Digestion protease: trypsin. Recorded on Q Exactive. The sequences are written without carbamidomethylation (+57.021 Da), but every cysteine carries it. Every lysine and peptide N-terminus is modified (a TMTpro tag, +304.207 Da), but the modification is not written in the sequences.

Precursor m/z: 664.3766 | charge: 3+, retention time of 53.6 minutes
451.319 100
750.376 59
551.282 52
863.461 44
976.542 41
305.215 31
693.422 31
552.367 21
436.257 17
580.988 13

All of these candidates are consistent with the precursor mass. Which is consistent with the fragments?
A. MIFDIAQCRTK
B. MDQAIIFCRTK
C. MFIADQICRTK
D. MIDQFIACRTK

Candidate B. Ion types: b and y; matched: 3 for A, 7 for B, 3 for C and 3 for D.

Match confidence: high
Marked peaks:
305.215,tag ion
436.257,b1
451.319,y1
551.282,b2
552.367,y2
750.376,b4
863.461,b5
976.542,b6